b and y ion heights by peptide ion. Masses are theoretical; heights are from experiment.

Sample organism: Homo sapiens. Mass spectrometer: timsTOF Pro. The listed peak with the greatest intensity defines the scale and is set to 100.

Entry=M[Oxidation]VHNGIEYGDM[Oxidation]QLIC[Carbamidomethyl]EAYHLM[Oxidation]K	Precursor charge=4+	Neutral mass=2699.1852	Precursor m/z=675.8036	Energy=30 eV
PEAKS
(399.184 62) b7^2
(534.236 100) y8^2
(590.778 80) y9^2
(640.258 14) b11^2
(668.318 30) b6
(707.354 45) y5
(711.349 69) y11^2
(778.392 5) y6
(797.361 68) b7
(870.891 65) y14^2
(952.423 56) y15^2
(1067.465 41) y8
(1132.473 23) b10

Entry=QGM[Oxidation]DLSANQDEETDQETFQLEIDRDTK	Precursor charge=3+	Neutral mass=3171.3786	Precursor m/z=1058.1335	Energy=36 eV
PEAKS
(559.296 67) y9^2
(634.315 50) y5
(648.266 47) b6
(683.354 100) y11^2
(919.942 19) y15^2
(1048.985 15) y17^2
(1106.498 58) y18^2
(1227.549 27) y20^2
(1263.067 72) y21^2
(1306.583 42) y22^2
(1363.125 69) y23^2
(1420.639 29) y24^2

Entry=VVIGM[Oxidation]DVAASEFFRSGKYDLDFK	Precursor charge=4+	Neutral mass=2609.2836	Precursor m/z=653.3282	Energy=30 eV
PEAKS
(294.181 100) y2
(312.228 26) b3
(369.250 22) b4
(409.208 9) y3
(516.285 25) b5
(522.292 22) y4
(631.312 14) b6
(637.319 6) y5
(688.354 9) y11^2
(730.380 7) b7
(761.888 23) y12^2
(800.383 14) y6
(801.417 7) b8
(813.403 24) b15^2
(826.409 22) y13^2
(869.925 20) y14^2
(905.444 21) y15^2
(905.961 2) b17^2
(940.963 22) y16^2
(985.499 13) y8
(990.497 24) y17^2
(1048.010 21) y18^2
(1150.039 23) y20^2
(1228.632 15) y10

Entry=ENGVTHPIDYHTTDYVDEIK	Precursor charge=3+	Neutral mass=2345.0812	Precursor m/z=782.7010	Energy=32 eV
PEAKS
(260.197 18) y2
(389.239 46) y3
(400.183 43) b4
(501.230 64) b5
(504.266 42) y4
(603.335 46) y5
(610.793 66) y10^2
(632.291 67) b11^2
(638.289 48) b6
(692.325 100) y11^2
(766.398 12) y6
(790.852 33) b14^2
(806.380 61) y13^2
(848.426 19) b8
(854.907 90) y14^2
(872.384 31) b15^2
(923.436 61) y15^2
(963.453 82) b9
(973.960 19) y16^2
(979.432 65) b17^2
(982.473 17) y8
(1023.494 41) y17^2
(1043.953 42) b18^2
(1052.005 53) y18^2
(1083.521 41) y9
(1100.495 34) b19^2
(1126.516 20) b10
(1263.575 5) b11

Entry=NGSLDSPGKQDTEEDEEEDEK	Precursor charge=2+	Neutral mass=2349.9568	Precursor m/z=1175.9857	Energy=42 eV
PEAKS
(276.155 100) y2
(778.310 69) y6
(856.416 50) b9
(893.337 60) y7
(1252.470 43) y10

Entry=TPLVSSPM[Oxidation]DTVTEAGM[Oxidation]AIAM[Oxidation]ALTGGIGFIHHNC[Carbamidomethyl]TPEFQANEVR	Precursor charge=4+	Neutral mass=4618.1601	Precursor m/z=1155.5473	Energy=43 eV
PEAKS
(411.260 96) b4
(498.292 32) b5
(517.273 74) y4
(585.324 100) b6
(1393.661 50) y25^2

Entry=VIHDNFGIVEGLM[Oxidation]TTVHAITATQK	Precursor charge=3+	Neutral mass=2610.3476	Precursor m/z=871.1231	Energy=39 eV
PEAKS
(213.160 13) b2
(275.171 71) y2
(350.219 51) b3
(376.219 44) y3
(435.246 35) y8^2
(447.256 39) y4
(448.735 20) b8^2
(465.246 36) b4
(484.780 15) y9^2
(498.269 22) b9^2
(535.304 25) y10^2
(548.304 53) y5
(562.790 23) b10^2
(579.289 33) b5
(585.828 49) y11^2
(591.301 21) b11^2
(647.843 29) b12^2
(659.345 27) y12^2
(661.388 46) y6
(715.887 29) y13^2
(721.361 10) b13^2
(726.357 57) b6
(732.425 54) y7
(744.398 45) y14^2
(771.885 40) b14^2
(783.378 67) b7
(808.919 55) y15^2
(822.409 18) b15^2
(858.453 49) y16^2
(869.484 80) y8
(871.943 7) b16^2
(896.462 100) b8
(914.995 17) y17^2
(940.472 15) b17^2
(943.506 45) y18^2
(968.552 40) y9
(975.991 2) b18^2
(995.531 26) b9
(1017.040 15) y19^2
(1032.533 18) b19^2
(1069.600 20) y10
(1074.062 40) y20^2
(1083.057 21) b20^2
(1118.575 32) b21^2
(1124.573 43) b10
(1131.575 25) y21^2
(1169.099 15) b22^2
(1170.648 11) y11
(1181.595 11) b11
(1200.105 30) y22^2
(1233.128 23) b23^2
(1294.679 13) b12
(1317.683 2) y12
(1430.767 5) y13
(1441.714 8) b13
(1487.789 6) y14

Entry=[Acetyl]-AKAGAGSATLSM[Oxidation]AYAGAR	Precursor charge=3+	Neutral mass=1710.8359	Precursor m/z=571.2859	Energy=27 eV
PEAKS
(242.150 47) b2
(313.187 96) b3
(441.246 12) b5
(636.306 55) y13^2
(700.335 77) y15^2
(735.854 100) y16^2
(755.350 78) y7
(757.384 36) b9
(842.383 53) y8
(957.500 26) b11